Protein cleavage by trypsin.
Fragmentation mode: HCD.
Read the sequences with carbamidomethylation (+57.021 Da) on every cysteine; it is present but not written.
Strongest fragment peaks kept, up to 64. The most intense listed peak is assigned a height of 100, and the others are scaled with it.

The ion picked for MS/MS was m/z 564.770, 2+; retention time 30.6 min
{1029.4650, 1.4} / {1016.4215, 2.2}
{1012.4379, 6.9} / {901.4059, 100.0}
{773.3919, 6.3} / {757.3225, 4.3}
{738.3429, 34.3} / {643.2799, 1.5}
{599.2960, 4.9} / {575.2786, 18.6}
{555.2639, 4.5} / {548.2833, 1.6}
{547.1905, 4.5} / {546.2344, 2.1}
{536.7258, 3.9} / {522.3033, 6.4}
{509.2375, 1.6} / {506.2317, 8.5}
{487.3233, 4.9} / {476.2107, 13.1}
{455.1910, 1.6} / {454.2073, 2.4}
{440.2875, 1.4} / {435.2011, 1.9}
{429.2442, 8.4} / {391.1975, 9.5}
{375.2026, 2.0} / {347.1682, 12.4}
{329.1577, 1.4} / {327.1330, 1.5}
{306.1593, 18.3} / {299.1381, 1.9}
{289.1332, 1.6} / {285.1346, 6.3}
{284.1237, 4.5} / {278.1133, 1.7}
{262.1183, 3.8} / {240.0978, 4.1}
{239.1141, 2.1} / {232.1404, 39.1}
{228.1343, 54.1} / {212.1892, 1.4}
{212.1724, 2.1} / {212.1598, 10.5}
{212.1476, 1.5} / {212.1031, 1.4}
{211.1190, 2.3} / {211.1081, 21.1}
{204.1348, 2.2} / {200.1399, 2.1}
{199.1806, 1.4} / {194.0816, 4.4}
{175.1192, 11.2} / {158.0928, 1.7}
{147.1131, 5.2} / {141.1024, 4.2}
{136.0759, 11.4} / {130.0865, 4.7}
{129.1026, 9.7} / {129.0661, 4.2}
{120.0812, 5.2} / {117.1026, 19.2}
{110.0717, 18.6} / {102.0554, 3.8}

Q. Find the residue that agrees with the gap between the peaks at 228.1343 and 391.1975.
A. Gap of 163.0632 observed, consistent with residue mass 163.0633 for tyrosine (Y).

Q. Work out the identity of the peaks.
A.
ion	m/z
imm E	102.0554
imm Y	136.0759
y1-NH3	158.0928
y1	175.1192
a2	200.1399
b2-NH3	211.1081
b2	228.1343
y2	232.1404
internal YY-CO	299.1381
internal YY	327.1330
y3-H2O	329.1577
y3	347.1682
b3	391.1975
internal QYY	455.1910
y4	476.2107
y8-H2O++	506.2317
y5	575.2786
y6	738.3429
y7	901.4059
y8-NH3	1012.4379
y8	1029.4650

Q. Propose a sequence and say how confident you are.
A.
* VQYYVEN[Deamidated]GR | 99%